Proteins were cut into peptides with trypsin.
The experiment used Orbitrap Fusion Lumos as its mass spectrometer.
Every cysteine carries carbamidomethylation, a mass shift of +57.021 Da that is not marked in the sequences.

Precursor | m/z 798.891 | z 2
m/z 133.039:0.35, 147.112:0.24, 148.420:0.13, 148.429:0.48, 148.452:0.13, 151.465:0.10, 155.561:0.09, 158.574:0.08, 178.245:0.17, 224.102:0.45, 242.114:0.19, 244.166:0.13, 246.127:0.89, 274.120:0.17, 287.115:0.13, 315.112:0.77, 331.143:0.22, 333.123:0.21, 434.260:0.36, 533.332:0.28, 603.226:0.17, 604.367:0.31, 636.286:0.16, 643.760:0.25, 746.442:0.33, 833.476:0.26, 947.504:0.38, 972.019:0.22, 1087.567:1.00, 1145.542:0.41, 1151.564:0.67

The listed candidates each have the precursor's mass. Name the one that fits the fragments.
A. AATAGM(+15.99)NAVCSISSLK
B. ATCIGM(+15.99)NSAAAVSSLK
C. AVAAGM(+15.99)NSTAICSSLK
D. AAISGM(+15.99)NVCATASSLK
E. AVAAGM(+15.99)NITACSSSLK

Candidate B, ATCIGM(+15.99)NSAAAVSSLK. b and y ions matched: 2 for A, 9 for B, 2 for C, 2 for D and 2 for E.

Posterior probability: 99%
Identified fragments:
147.112: y_1+
434.260: y_4+
533.332: y_5+
604.367: y_6+
746.442: y_8+
833.476: y_9+
947.504: y_10+
1151.564: y_12+
333.123: b_3+
315.112: b_3-H2O+
331.143: int CIG